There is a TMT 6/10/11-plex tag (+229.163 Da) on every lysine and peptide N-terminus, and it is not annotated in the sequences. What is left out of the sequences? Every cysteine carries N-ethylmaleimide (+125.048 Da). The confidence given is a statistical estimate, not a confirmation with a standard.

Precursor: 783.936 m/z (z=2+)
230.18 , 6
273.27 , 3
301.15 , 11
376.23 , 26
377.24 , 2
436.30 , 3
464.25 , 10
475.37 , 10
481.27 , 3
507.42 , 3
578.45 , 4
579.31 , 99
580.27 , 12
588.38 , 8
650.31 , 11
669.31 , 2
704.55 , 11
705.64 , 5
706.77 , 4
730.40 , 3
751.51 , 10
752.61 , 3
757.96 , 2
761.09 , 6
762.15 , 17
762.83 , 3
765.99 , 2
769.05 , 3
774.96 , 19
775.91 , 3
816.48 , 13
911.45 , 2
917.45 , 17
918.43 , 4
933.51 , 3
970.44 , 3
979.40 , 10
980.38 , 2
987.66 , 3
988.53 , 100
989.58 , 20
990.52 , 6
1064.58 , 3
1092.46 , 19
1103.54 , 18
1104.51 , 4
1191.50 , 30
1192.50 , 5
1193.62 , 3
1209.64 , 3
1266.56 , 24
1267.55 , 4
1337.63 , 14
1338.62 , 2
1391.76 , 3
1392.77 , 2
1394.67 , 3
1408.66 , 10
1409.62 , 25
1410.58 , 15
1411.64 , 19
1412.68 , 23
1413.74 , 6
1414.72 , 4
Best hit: AYDATCLVK, very strong, 99%
PTMs: only the fixed ones; Molecular formula: C65[13C]8H117N13[15N]2O20S; Organism: Mus musculus; Observed mass: 1565.857 Da
Peak annotations: 376.23 is y1 | 475.37 is y2 | 588.38 is y3 | 816.48 is y4 | 917.45 is y5 | 988.53 is y6 | 1103.54 is y7 | 1266.56 is y8 | 301.15 is b1 | 464.25 is b2 | 579.31 is b3 | 650.31 is b4 | 751.51 is b5 | 979.40 is b6 | 1092.46 is b7 | 1191.50 is b8 | 970.44 is y6-H2O | 273.27 is a1 | 436.30 is a2 | 1064.58 is a7 | 774.96 is precursor-H2O++ | 377.24 is y1 13C | 580.27 is b3 13C | 752.61 is b5 13C | 918.43 is y5 13C | 980.38 is b6 13C | 989.58 is y6 13C | 1104.51 is y7 13C | 1192.50 is b8 13C | 1267.55 is y8 13C

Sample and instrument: Source species: Mus musculus. Cleavage enzyme: trypsin. Instrument used: LTQ Orbitrap Velos. Fragmentation used: CID. Expect fragment mass errors of up to 0.5 m/z.